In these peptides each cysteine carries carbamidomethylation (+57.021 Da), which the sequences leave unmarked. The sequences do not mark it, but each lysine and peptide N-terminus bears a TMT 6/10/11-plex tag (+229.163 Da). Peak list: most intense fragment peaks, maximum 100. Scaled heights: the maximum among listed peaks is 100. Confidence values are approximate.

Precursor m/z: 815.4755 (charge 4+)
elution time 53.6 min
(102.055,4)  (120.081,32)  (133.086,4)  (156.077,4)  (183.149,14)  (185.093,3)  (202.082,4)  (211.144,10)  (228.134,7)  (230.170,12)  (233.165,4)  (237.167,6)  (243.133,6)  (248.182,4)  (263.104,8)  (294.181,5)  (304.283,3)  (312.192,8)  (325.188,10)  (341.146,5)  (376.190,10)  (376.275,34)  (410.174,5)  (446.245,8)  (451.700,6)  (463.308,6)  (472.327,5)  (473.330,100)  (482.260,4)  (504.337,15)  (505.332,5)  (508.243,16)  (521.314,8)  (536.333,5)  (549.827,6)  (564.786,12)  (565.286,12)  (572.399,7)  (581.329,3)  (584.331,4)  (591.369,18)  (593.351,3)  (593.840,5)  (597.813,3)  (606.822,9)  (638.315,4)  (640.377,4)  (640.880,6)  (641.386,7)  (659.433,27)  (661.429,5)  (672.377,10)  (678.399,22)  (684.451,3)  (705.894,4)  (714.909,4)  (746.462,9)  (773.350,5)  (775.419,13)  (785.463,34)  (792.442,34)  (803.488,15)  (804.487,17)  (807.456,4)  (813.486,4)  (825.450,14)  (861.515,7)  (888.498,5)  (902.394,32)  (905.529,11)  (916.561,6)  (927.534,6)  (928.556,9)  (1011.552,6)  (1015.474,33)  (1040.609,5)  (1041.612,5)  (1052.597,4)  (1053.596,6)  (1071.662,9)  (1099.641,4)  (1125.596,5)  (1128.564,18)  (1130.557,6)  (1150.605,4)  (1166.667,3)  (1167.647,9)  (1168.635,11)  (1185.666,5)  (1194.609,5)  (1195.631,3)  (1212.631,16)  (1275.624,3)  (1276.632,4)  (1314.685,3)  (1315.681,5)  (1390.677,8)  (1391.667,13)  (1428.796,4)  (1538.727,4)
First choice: VLDDLPENSPINIVQTPIPITTSVPK
Reliability: highly likely
PTMs: only the fixed ones
Elemental formula: C142[13C]8H250N32[15N]2O45
Bonds covered: 11 of 25
Observed mass: 3257.873 Da
Residues whose order the peaks leave open: V1-D4, P6-E7, P10-I18, P19-I20
Identified fragments: {"y1": 376.275, "y2": 473.330, "y2²⁺": 237.167, "y3": 572.399, "y4": 659.433, "y6": 861.515, "y8": 1071.662, "y8²⁺": 536.333, "b4": 672.377, "b5": 785.463, "b7": 1011.552, "b8": 1125.596, "b9": 1212.631, "b9-H2O": 1194.609, "internal-TPI-H2O": 294.181, "internal-TPI": 312.192, "internal-PIN": 325.188, "internal-PEN": 341.146, "internal-PENSPI": 638.315, "imm(E)": 102.055, "whole tag": 230.170}
Looks chimeric with: SEPDDELLFDFLNSSQK (3+, m/z 814.76): b2 446.245, y2 504.337, y3 591.369, y4 678.399, b5 773.350, y5 792.442, b6 902.394, y6 905.529, b7 1015.474, y7 1052.597, b8 1128.564, b9 1275.624, y9 1314.685

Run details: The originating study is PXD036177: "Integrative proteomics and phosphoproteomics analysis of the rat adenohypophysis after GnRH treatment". The sample was prepared from Rattus norvegicus. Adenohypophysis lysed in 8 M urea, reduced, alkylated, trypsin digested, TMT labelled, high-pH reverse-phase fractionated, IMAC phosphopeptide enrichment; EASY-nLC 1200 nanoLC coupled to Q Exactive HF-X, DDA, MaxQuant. Sample details: material: adenohypophysis; multiplexed conditions: negative control and GnRH (gonadorelin) treated. Digestion enzyme: trypsin. The method of fragmentation was HCD.